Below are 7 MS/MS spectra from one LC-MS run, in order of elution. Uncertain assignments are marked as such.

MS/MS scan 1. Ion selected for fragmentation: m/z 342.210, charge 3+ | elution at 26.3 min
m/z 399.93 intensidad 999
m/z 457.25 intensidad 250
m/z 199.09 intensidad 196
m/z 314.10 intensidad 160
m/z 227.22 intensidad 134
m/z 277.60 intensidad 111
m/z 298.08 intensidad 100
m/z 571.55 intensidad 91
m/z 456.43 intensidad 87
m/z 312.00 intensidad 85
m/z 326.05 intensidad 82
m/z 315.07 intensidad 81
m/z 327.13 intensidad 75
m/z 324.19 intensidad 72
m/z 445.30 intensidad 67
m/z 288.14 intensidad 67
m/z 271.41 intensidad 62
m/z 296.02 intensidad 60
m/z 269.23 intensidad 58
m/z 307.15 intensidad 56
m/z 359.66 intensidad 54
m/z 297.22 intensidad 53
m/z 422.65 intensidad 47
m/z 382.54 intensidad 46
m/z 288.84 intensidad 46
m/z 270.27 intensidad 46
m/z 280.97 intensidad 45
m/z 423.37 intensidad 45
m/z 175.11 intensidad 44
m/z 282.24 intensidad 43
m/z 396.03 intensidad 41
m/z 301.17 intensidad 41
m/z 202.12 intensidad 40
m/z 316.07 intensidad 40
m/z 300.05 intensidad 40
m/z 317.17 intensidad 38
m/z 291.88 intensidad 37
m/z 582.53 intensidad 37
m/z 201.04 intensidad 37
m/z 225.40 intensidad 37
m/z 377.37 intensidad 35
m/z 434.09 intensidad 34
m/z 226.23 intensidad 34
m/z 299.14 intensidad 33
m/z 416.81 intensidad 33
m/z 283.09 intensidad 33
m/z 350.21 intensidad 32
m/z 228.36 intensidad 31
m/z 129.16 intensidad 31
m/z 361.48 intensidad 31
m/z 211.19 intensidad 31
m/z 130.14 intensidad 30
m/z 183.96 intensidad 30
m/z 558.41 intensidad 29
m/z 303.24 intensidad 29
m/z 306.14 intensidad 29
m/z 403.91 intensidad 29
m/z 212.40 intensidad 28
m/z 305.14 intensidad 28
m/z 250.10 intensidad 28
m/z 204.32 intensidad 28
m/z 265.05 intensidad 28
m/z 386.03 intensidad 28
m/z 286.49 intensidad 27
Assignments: -
Peptide candidates: no peptide assigned

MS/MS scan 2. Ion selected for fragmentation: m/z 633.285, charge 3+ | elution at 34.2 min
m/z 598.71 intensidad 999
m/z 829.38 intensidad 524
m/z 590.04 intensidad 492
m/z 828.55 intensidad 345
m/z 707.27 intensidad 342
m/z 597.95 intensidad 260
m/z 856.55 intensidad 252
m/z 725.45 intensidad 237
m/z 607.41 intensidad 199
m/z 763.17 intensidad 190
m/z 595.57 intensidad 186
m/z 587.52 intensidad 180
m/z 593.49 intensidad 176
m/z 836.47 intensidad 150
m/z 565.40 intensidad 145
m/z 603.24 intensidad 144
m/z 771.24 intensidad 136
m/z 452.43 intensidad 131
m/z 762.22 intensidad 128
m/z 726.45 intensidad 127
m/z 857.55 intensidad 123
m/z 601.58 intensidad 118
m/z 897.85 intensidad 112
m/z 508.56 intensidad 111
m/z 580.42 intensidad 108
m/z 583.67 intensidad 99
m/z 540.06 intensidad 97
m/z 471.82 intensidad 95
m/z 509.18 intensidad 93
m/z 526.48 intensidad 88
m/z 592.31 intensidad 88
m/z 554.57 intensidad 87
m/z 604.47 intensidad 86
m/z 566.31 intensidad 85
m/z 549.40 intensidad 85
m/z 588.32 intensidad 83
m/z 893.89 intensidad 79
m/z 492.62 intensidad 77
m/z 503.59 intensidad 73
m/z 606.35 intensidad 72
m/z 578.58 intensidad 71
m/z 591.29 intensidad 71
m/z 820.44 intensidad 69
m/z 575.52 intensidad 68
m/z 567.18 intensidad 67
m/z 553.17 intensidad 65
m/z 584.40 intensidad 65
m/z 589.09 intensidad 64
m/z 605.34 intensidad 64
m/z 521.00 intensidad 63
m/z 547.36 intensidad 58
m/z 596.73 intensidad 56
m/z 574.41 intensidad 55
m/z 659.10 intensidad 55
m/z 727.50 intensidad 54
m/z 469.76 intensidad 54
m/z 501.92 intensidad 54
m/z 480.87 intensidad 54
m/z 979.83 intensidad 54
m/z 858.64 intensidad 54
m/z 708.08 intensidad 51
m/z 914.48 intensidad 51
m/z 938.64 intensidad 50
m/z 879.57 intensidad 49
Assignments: 452.43 (y(3)), 565.40 (y(4)), 587.52 (b(10)^2+), 606.35 (b(5)-17), 707.27 (y(11)^2+), 725.45 (y(5)), 726.45 (y(5) isotope), 771.24 (y(12)^2+), 828.55 (y(13)^2+), 856.55 (y(6)), 857.55 (y(6) isotope), 914.48 (b(8))
Peptide candidates: {"NQDQHGSFKMC[+57.0215]LNYR": 0.99}
Mods: carbamidomethylation on C11
Molecular formula: C79H120N26O25S2

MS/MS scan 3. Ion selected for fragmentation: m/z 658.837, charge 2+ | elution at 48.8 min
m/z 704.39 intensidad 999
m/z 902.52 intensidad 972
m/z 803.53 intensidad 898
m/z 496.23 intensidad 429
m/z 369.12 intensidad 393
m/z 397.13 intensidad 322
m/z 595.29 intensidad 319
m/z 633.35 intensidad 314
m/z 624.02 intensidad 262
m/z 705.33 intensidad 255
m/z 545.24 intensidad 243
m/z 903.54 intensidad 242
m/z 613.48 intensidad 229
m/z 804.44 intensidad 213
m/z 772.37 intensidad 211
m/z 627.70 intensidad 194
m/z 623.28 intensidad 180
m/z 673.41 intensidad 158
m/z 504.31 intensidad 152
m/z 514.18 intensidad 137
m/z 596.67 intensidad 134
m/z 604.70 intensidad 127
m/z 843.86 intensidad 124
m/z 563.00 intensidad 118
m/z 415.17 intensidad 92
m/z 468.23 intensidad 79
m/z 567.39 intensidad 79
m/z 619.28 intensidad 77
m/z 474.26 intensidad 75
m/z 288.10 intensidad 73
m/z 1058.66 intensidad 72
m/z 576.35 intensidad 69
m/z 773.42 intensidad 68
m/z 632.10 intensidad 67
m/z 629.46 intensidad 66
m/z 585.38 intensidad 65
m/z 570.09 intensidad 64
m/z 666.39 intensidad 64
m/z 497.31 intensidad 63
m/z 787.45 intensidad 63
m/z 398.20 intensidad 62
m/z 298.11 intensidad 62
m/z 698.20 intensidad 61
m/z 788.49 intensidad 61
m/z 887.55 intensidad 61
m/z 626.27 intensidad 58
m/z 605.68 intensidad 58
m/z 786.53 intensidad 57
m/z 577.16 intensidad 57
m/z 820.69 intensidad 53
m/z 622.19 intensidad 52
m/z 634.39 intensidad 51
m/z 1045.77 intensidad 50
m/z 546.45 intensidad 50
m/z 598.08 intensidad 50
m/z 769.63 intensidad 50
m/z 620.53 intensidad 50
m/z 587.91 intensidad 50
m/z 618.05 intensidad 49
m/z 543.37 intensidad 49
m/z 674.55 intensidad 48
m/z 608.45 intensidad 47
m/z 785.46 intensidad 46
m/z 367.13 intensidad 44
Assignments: 298.11 (b(3)-18), 397.13 (b(4)-18), 415.17 (b(4)), 496.23 (b(5)-18), 497.31 (b(5)-18 isotope), 504.31 (y(4)), 514.18 (b(5)), 595.29 (b(6)-18), 613.48 (b(6)), 633.35 (y(5)), 634.39 (y(5) isotope), 666.39 (b(7)-18), 704.39 (y(6)), 705.33 (y(6) isotope), 803.53 (y(7)), 804.44 (y(7) isotope), 902.52 (y(8)), 903.54 (y(8) isotope), 1058.66 (y(10))
Peptide candidates: {"EEGVVVAEESIR": 0.99}
Mods: none
Molecular formula: C55H93N15O22

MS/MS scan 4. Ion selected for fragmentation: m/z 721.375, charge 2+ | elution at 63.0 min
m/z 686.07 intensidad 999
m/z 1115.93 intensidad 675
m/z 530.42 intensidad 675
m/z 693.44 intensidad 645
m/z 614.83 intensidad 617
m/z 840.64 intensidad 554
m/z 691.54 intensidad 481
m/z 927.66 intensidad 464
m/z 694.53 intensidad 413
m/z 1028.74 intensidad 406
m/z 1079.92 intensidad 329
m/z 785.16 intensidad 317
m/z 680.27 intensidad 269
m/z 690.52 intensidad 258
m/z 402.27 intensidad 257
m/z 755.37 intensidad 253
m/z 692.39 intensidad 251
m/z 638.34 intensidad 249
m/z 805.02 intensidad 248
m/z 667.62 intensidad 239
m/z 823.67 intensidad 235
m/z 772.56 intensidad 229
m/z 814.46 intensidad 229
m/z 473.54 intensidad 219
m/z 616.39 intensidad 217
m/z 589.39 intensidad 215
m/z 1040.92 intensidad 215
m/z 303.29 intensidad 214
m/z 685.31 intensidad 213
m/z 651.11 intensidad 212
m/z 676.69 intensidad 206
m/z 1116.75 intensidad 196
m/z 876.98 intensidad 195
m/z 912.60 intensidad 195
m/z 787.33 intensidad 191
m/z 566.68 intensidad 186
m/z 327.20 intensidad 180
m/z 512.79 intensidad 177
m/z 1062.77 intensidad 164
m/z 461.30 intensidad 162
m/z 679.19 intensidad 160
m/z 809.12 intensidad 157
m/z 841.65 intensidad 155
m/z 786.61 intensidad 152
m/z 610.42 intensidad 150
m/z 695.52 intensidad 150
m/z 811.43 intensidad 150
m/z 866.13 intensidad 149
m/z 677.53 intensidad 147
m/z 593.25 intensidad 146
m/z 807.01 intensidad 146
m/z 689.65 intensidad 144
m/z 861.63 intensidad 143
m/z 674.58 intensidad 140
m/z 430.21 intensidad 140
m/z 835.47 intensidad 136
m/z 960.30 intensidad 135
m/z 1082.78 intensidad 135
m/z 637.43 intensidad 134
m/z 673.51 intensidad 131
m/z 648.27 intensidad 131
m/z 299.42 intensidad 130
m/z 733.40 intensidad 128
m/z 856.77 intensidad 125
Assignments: 299.42 (a(4)), 303.29 (y(2)), 327.20 (b(4)), 402.27 (y(3)), 473.54 (y(4)), 530.42 (y(5)), 614.83 (y(11)^2+), 686.07 (y(13)^2+), 693.44 (y(6)), 840.64 (y(7)), 841.65 (y(7) isotope), 912.60 (b(9)), 927.66 (y(8)), 1028.74 (y(9)), 1115.93 (y(10)), 1116.75 (y(10) isotope)
Peptide candidates: {"AAAISTSFYGAVQR": 0.99}
Mods: none
Molecular formula: C64H100N18O20

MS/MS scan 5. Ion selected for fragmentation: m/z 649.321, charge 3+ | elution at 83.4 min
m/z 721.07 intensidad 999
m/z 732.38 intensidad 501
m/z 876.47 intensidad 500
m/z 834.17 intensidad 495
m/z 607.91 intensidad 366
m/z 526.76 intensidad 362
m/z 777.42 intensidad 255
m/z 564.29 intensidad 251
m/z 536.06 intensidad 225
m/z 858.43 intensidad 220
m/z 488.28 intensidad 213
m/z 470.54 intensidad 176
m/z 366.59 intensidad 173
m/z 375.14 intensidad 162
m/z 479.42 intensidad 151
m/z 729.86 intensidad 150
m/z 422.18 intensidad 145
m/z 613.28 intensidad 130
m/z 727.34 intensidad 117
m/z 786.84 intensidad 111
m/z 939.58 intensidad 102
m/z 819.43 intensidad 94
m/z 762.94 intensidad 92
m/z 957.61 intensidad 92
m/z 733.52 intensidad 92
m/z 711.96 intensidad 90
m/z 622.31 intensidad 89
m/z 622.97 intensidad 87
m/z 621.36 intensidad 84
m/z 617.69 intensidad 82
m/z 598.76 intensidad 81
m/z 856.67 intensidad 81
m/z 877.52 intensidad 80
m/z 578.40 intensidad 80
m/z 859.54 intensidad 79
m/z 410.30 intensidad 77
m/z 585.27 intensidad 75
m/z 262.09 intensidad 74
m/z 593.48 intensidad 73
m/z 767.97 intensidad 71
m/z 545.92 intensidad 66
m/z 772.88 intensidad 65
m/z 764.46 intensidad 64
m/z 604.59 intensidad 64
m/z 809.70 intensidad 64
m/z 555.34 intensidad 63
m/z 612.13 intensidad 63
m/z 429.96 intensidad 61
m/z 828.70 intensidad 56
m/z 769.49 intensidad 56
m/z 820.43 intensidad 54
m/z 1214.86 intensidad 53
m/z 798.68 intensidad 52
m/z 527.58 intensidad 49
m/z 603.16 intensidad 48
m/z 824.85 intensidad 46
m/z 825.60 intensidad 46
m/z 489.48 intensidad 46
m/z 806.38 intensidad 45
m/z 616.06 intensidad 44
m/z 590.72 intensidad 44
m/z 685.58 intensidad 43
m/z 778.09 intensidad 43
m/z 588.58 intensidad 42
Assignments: 262.09 (b(2)), 375.14 (b(3)), 410.30 (y(8)^2+), 422.18 (y(3)), 479.42 (b(9)^2+), 488.28 (b(4)), 526.76 (b(10)-18^2+), 536.06 (b(10)^2+), 545.92 (y(11)^2+), 555.34 (b(11)-18^2+), 564.29 (b(11)^2+), 578.40 (y(5)), 585.27 (b(5)), 598.76 (b(12)-18^2+), 607.91 (b(12)^2+), 721.07 (y(15)-18^2+), 727.34 (b(7)), 729.86 (y(15)^2+), 732.38 (y(7)), 733.52 (y(7) isotope), 762.94 (b(16)^2+), 777.42 (y(16)-18^2+), 786.84 (y(16)^2+), 806.38 (b(17)^2+), 819.43 (y(8)), 820.43 (y(8) isotope), 834.17 (y(17)-18^2+), 858.43 (y(9)-18), 859.54 (y(9)-18 isotope), 876.47 (y(9)), 877.52 (y(9) isotope), 957.61 (b(9))
Peptide candidates: {"TC[+57.0215]LLPAAETLGSPGGVSC[+57.0215]R": 0.99}
Mods: carbamidomethylation on C2 and carbamidomethylation on C18
Molecular formula: C80H136N24O28S2

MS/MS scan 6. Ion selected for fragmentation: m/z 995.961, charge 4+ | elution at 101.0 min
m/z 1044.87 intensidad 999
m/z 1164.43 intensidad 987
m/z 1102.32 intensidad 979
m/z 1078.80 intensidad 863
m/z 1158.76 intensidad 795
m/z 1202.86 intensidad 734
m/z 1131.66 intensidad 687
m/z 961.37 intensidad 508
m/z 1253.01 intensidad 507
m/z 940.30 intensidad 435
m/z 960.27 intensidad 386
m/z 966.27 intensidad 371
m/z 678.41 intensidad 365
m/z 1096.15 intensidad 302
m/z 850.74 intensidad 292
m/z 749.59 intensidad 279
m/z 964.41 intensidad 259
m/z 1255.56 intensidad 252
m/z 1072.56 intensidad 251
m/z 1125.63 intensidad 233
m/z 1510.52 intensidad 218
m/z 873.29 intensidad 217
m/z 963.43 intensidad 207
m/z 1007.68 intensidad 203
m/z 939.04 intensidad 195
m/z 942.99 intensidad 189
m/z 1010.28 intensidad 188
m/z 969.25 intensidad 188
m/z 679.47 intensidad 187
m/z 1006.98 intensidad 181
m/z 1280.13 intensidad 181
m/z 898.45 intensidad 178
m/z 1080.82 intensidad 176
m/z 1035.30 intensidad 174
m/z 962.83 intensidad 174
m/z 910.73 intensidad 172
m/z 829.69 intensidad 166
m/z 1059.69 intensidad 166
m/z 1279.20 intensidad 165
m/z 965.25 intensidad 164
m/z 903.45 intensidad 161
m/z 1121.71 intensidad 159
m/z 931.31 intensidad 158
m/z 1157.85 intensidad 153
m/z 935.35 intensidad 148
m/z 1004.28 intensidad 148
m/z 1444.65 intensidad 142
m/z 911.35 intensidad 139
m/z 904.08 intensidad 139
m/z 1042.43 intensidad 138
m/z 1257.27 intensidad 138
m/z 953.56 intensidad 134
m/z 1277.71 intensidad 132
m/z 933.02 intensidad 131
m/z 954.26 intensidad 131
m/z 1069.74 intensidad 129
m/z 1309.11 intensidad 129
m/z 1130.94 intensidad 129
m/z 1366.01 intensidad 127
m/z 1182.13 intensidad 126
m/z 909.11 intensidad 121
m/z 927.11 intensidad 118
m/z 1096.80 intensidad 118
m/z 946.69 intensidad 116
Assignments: 678.41 (y(6)), 679.47 (y(6) isotope), 749.59 (y(7)), 850.74 (y(8)), 946.69 (y(9)-17), 1004.28 (y(19)^2+), 1044.87 (b(17)^2+), 1059.69 (b(8)-17), 1078.80 (y(10)), 1102.32 (b(29)^3+), 1366.01 (y(13))
Peptide candidates: {"WWC[+57.0215]NDGRTPGSRNLC[+57.0215]NIPC[+57.0215]SALLSSDITASVNC[+57.0215]AK": 0.90}
Mods: carbamidomethylation on C3, carbamidomethylation on C15, carbamidomethylation on C19 and carbamidomethylation on C33
Molecular formula: C165H262N52O55S4

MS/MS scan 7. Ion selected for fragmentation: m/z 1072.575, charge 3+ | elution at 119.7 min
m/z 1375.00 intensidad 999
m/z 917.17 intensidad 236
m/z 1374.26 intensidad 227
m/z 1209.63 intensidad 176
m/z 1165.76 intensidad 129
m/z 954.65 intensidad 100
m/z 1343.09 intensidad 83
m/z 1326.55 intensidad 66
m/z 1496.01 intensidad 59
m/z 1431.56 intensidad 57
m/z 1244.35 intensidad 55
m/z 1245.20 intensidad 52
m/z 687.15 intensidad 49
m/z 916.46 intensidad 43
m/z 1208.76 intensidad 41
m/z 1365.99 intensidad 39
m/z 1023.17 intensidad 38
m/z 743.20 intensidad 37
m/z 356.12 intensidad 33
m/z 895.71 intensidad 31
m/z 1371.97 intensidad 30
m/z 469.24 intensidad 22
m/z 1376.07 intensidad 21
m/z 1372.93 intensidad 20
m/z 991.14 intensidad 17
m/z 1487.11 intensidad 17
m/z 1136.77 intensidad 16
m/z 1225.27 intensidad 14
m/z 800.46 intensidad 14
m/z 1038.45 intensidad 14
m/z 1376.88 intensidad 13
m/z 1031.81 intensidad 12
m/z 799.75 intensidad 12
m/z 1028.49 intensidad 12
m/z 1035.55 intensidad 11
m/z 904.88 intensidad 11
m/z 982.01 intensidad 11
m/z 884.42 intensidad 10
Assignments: 356.12 (b(3)), 469.24 (b(4)), 743.20 (y(13)^2+), 800.46 (b(7)), 954.65 (y(26)^3+), 1208.76 (y(22)^2+), 1244.35 (y(23)^2+), 1374.26 (y(25)^2+)
Peptide candidates: {"ILELPYASGDLSM[+15.9949]LVLLPDEVSGLERIEK": 0.90}
Mods: oxidation on M13
Molecular formula: C144H239N33O47S

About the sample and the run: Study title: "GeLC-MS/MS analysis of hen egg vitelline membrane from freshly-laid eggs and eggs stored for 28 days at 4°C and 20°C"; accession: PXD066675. The analysed material came from Gallus gallus. Sample details: strain: Lohmann Tradition laying hens; material: egg vitelline membrane; time: 28 days storage; treatment: storage at 4 °C. Protein cleavage by trypsin. Note that the instrument was LTQ Orbitrap Velos. Fragment tolerance: 0.5 m/z.